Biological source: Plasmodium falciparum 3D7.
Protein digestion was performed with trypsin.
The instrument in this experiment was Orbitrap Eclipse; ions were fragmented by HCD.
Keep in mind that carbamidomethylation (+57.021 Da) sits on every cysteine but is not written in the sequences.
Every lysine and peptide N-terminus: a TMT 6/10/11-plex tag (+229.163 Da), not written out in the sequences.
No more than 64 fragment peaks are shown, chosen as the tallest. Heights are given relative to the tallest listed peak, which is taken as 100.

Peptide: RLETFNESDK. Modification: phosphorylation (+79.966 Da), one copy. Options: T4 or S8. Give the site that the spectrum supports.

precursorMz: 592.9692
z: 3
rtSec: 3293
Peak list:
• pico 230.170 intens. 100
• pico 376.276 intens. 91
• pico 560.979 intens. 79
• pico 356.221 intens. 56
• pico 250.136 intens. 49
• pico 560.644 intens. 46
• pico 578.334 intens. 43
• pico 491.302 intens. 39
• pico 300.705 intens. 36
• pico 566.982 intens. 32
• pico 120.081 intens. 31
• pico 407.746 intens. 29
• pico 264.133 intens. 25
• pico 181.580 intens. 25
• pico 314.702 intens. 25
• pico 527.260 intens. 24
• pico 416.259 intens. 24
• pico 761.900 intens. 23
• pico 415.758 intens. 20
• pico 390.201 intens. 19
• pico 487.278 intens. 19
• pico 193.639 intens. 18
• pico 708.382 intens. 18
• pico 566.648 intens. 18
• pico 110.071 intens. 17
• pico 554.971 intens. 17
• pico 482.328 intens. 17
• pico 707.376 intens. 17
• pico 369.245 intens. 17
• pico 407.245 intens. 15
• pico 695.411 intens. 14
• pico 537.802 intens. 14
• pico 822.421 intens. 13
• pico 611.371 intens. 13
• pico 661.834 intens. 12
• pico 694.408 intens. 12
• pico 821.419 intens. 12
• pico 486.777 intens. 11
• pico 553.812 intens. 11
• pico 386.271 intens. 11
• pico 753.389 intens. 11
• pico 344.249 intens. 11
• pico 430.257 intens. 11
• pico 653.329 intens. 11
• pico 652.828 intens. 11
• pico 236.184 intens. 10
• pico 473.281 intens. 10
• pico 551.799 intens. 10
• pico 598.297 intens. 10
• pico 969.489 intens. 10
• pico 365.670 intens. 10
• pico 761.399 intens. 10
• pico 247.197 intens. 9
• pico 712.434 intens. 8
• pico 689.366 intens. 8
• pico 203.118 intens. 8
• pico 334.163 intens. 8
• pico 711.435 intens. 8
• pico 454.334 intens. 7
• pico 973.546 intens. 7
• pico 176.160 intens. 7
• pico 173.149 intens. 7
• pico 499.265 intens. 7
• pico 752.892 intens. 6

Agreement with y3 at 578.334, y4 at 707.376 and y5 at 821.419 is found for T4 but not for S8. T4 bears the modification, and the peptide is RLET[+79.9663]FNESDK.

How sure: very high, 99%
Peaks accounted for: {"y1": 376.276, "y2": 491.302, "y3": 578.334, "y4": 707.376, "y5": 821.419, "b1": 386.271, "b1^2": 193.639, "b3^2": 314.702, "y4-H2O": 689.366, "b2-NH3": 482.328, "b3-NH3": 611.371, "b4-H3PO4": 711.435, "b4-H3PO4^2": 356.221, "b6-H3PO4^2": 486.777, "immonium F": 120.081, "cleaved tag": 230.170}